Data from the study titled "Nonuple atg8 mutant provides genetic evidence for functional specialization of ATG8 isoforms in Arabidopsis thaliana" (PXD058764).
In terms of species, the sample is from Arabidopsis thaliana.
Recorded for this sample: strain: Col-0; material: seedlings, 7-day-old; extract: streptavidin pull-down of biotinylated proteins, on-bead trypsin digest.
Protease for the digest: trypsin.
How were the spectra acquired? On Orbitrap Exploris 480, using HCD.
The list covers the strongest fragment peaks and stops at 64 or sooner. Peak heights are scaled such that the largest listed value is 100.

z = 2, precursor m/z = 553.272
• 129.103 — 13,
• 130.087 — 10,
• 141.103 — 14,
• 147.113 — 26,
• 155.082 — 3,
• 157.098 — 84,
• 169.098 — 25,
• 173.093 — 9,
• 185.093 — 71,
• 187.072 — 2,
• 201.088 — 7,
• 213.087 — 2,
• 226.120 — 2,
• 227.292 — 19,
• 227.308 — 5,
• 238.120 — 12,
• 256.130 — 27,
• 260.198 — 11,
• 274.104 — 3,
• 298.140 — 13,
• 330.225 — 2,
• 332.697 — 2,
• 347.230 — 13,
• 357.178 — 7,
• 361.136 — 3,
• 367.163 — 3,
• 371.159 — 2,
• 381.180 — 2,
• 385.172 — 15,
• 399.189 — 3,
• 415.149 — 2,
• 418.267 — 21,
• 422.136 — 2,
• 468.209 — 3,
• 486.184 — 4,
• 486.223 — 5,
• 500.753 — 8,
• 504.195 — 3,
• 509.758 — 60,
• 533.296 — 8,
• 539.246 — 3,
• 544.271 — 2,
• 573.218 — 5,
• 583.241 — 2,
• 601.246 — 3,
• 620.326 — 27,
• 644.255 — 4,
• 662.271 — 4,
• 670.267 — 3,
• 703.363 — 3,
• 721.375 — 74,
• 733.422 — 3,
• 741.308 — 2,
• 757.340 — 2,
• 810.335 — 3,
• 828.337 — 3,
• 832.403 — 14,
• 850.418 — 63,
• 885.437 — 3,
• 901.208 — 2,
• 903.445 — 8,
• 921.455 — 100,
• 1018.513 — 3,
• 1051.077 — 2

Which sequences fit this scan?
1. SPAETSDASLK (confident)

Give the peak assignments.
129.103 → y1-H2O
130.087 → y1-NH3
141.103 → int. PA-CO
147.113 → y1
157.098 → a2
169.098 → int. PA
173.093 → int. AE-CO
185.093 → b2
187.072 → int. DA
201.088 → int. AE
238.120 → b3-H2O
256.130 → b3
260.198 → y2
274.104 → int. SDA
298.140 → int. PAE
347.230 → y3
357.178 → a4
361.136 → int. SDAS
367.163 → b4-H2O
385.172 → b4
399.189 → int. PAET
418.267 → y4
468.209 → b5-H2O
486.223 → b5
500.753 → y10-H2O++
509.758 → y10++
533.296 → y5
544.271 → prec-H2O++
601.246 → int. PAETSD
620.326 → y6
670.267 → b7-H2O
703.363 → y7-H2O
721.375 → y7
741.308 → b8-H2O
828.337 → b9-H2O
832.403 → y8-H2O
850.418 → y8
903.445 → y9-H2O
921.455 → y9
1018.513 → y10